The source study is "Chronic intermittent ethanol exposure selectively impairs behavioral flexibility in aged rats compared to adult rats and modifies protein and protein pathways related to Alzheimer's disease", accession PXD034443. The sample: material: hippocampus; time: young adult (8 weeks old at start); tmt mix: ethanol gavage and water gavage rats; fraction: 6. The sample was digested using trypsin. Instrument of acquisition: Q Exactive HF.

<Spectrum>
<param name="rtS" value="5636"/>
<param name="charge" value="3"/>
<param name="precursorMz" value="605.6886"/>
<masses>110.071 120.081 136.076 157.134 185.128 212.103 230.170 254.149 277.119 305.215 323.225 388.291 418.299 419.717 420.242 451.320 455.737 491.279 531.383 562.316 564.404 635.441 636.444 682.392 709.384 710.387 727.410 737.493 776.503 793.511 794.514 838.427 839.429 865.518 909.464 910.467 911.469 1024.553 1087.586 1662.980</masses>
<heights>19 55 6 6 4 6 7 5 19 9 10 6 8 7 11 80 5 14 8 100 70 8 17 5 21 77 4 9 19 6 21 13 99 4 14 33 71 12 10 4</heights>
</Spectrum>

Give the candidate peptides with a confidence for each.
(tmtpro)-DAAFEALGTALK(tmtpro)
Confidence: 99%

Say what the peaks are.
{"Imm-F": 120.081, "internal AL-CO": 157.134, "internal AL": 185.128, "internal FE": 277.119, "cleaved tag": 305.215, "b1": 420.242, "y1": 451.320, "b2": 491.279, "b3": 562.316, "y2": 564.404, "y3": 635.441, "b4": 709.384, "y5": 793.511, "b5": 838.427, "b6": 909.464}

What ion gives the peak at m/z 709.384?
For m/z 709.384, the assignment is b4: the first 4 residues (DAAF), charge 1+.

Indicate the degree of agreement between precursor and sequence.
Using the theoretical m/z of 605.6884, one obtains an error of +0.3 ppm.

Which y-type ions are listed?
y1, y2, y3 and y5.